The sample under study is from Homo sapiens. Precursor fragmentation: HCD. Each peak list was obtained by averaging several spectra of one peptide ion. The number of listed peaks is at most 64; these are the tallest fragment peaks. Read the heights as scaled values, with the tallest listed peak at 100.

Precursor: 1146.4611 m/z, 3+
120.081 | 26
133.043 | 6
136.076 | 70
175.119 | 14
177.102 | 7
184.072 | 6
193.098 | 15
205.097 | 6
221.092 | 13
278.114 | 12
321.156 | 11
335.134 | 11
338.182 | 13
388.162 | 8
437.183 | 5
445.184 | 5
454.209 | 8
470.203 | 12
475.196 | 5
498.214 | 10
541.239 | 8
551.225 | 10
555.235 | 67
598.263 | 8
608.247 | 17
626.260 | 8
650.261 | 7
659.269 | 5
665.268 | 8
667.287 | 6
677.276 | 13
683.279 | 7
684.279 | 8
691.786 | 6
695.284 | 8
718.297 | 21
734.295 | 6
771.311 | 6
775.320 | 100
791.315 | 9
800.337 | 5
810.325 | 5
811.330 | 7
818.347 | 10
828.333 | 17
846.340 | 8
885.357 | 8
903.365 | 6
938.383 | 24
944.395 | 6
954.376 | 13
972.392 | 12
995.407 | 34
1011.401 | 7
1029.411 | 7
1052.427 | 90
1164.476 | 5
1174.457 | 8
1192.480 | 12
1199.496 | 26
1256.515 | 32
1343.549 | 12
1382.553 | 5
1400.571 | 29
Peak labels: 175.119 is y1 | 338.182 is y2 | 498.214 is y3 | 555.235 is y4 | 718.297 is y5 | 775.320 is y6 | 388.162 is y6^2+ | 938.383 is y7 | 995.407 is y8 | 1052.427 is y9 | 1199.496 is y10 | 1256.515 is y11 | 1343.549 is y12 | 1400.571 is y13 | 475.196 is b5 | 695.284 is b7 | 972.392 is b10 | 1029.411 is b11 | 1192.480 is b12 | 321.156 is y2-17 | 1382.553 is y13-18 | 691.786 is y13-18^2+ | 677.276 is b7-18 | 734.295 is b8-18 | 791.315 is b9-18 | 954.376 is b10-18 | 1011.401 is b11-18 | 1174.457 is b12-18 | 667.287 is a7 | 944.395 is a10 | 1164.476 is a12 | 177.102 is int. GF-28 | 193.098 is int. GY-28 | 205.097 is int. GF | 221.092 is int. GY | 278.114 is int. GYG | 335.134 is int. GYGG | 120.081 is F immonium | 133.043 is C(cam) immonium | 136.076 is Y immonium
Ranked matches:
1. LGSGC[Carbamidomethyl]GYGGYGYGSGFGGYGYGSGFGGYGYGC[Carbamidomethyl]YR (confident, 99%)
PTMs: carbamidomethylation on C5 and carbamidomethylation on C32
Molecular formula: C155H197N39O48S2
Explained intensity: 80%
Bond coverage: 18 of 33
From protein: Keratin-associated protein 19-3 (KRTAP19-3, Q7Z4W3)
Position in protein: 35-68
Residues whose order the peaks leave open: L1-C5, G6-Y7, G8-Y10, G13-Y21